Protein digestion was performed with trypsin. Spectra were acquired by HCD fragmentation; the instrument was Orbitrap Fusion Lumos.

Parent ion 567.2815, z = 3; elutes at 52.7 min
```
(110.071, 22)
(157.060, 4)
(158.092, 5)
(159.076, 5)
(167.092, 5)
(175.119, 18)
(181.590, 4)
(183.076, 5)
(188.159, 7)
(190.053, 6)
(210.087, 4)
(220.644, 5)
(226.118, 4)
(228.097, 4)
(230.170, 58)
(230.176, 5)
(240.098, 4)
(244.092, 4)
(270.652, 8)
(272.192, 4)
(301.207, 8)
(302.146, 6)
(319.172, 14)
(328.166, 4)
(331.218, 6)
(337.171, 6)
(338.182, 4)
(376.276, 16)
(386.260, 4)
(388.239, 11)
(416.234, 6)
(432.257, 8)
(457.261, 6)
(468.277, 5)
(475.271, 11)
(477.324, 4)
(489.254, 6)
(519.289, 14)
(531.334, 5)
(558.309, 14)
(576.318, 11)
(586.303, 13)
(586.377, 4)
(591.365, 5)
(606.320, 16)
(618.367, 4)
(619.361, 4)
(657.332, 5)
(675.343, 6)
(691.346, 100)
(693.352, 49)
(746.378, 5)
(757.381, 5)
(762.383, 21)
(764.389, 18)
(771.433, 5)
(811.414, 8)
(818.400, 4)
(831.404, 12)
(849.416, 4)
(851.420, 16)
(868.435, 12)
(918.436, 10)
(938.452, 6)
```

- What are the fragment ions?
  175.119 = y1, 319.172 = y3, 432.257 = y4, 519.289 = y5, 606.320 = y6, 693.352 = y7, 764.389 = y8, 851.420 = y9, 938.452 = y10, 301.207 = b1, 388.239 = b2, 475.271 = b3, 576.318 = b4, 691.346 = b5, 762.383 = b6, 849.416 = b7, 158.092 = y1-17, 302.146 = y3-17, 675.343 = y7-18, 746.378 = y8-18, 457.261 = b3-18, 558.309 = b4-18, 831.404 = b7-18, 918.436 = b8-18, 159.076 = int AS, 230.170 = whole tag

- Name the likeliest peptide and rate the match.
  1) [+229.1629]-ASSTDASSASSSLGSR (99%)